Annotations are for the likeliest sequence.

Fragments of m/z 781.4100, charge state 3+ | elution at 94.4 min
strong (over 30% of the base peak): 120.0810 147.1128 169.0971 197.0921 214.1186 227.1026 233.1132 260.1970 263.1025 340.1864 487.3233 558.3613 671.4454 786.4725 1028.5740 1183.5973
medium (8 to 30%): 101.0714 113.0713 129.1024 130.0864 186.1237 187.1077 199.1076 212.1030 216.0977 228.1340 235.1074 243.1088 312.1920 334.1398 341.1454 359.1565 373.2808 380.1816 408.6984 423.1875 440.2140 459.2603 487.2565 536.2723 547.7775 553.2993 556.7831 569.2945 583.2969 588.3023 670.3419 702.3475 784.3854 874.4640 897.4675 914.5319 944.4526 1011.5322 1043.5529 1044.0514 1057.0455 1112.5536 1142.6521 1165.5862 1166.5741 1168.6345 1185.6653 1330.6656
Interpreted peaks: 101.0714 = immonium Q, 120.0810 = immonium F, 129.1024 = y1-18, 130.0864 = y1-17, 147.1128 = y1, 186.1237 = a2, 197.0921 = b2-17, 199.1076 = internal PE-28, 212.1030 = internal NP, 214.1186 = b2, 216.0977 = internal TN, 227.1026 = internal PE, 228.1340 = internal NL, 243.1088 = internal NQ, 260.1970 = y2, 340.1864 = internal PEI, 341.1454 = internal NPE, 373.2808 = y3, 423.1875 = b4-17, 440.2140 = b4, 487.2565 = internal PEIF, 487.3233 = y4, 536.2723 = b5-17, 553.2993 = b5, 558.3613 = y5, 588.3023 = internal PEIFT, 671.4454 = y6, 702.3475 = internal PEIFTN, 784.3854 = b7-17, 786.4725 = y7, 914.5319 = y8, 1028.5740 = y9, 1168.6345 = y10-17, 1185.6653 = y10
Putative peptide: VNPEIFTNNQR(+0.98)NQDLANLIK, 95%
Elemental formula: C101H164N30O34
Theoretical neutral mass: 2341.2026 Da
Error: +2.4 ppm
Explained intensity: 65%
Backbone bonds with an ion: 13 of 19
Protein's organism: Homo sapiens
Residues whose order the peaks leave open: V1-N2, P3-E4, F6-Q10

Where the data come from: The sample was taken from Homo sapiens. Sample details: material: saliva; clinical group: healthy; fraction: 8. The proteins underwent trypsin digestion. Tandem mass spectra were obtained by HCD.